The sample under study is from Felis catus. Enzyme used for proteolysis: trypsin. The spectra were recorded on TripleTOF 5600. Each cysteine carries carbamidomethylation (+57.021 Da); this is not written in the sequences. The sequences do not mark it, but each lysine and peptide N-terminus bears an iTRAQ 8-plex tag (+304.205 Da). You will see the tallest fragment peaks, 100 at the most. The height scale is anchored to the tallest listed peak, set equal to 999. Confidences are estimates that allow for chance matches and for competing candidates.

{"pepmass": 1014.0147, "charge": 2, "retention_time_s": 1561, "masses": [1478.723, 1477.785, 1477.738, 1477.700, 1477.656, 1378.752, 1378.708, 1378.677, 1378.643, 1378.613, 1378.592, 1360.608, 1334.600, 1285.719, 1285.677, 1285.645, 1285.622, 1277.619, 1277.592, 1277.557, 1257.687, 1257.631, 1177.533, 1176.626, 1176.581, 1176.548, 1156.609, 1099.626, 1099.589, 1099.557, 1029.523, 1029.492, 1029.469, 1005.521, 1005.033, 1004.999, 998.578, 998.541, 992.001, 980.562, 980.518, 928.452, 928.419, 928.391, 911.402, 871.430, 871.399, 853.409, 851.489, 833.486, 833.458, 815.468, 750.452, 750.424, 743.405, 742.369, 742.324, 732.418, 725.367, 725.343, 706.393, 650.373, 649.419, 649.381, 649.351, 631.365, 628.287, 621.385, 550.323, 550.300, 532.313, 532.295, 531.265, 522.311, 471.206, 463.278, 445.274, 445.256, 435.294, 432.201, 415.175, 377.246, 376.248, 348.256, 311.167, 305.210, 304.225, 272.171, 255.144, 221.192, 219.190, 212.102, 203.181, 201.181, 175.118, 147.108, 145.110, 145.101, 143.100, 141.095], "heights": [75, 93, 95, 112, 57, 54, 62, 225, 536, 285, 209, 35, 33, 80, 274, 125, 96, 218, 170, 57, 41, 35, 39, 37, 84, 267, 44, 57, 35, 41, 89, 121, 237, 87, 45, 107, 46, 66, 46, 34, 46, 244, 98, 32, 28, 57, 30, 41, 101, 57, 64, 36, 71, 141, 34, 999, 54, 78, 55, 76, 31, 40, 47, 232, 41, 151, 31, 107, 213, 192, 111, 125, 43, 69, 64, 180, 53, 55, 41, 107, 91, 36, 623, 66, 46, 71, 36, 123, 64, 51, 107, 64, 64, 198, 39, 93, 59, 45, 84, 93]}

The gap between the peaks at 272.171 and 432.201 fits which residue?
The separation is 160.030, consistent with cysteine (C) with carbamidomethylation at residue mass 160.031.

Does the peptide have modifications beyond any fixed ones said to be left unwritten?
No, none to report.

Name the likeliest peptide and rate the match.
ASSVTTFTGEPNVCPR (very strong)

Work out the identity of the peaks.
175.12: y1; 212.10: PN internal; 255.14: y2-NH3; 272.17: y2; 305.21: cleaved tag; 311.17: PNV internal; 348.26: a1; 376.25: b1; 415.18: y3-NH3; 432.20: y3; 435.29: a2; 445.27: b2-H2O; 463.28: b2; 522.31: a3; 531.27: y4; 532.30: b3-H2O; 550.32: b3; 621.39: a4; 628.29: y5-NH3; 631.37: b4-H2O; 649.38: b4; 725.34: y6-NH3; 732.42: b5-H2O; 742.37: y6; 750.42: b5; 833.46: b6-H2O; 851.49: b6; 853.41: y7-H2O; 871.40: y7; 911.40: y8-NH3; 928.42: y8; 980.52: b7-H2O; 998.54: b7; 1005.00: parent-H2O++; 1029.47: y9; 1099.59: b8; 1156.61: b9; 1176.55: y10; 1277.59: y11; 1285.65: b10; 1360.61: y12-H2O; 1378.64: y12; 1477.70: y13; 1478.72: b12-H2O

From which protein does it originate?
Cysteine-rich protein 2 (CRIP2, A0ABI7X408), residues 104 to 119.

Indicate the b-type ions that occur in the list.
b1, b2, b3, b4, b5, b6, b7, b8, b9 and b10.

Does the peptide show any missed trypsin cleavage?
No missed cleavages.

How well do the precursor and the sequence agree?
Referenced to the computed m/z of 1014.0121, the error is +2.6 ppm.